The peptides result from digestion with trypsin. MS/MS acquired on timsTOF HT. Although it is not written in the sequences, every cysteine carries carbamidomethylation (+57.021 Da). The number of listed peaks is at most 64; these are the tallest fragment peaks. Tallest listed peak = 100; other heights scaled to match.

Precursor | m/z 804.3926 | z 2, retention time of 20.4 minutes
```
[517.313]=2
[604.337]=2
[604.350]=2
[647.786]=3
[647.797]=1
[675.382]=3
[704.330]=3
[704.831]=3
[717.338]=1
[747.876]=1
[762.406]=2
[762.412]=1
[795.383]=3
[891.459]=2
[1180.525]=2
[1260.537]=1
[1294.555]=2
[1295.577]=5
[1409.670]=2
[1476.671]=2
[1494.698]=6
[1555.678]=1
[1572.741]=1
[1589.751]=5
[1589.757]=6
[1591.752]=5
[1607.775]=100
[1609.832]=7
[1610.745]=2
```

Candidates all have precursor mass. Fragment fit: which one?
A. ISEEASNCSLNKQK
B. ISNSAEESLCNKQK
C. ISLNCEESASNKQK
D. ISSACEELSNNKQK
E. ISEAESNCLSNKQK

(C)
Totals of matched b and y ions: 3 for A, 3 for B, 10 for C, 3 for D and 4 for E.

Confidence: 99%
Annotated peaks: 517.31 [y4], 604.34 [y5], 647.79 [y11^2], 675.38 [y6], 704.33 [y12^2], 704.83 [y12^2 M+1], 762.41 [y7], 795.38 [parent-H2O^2], 891.46 [y8], 1180.53 [y10], 1294.56 [y11], 1476.67 [y13-H2O], 1494.70 [y13], 1607.78 [parent]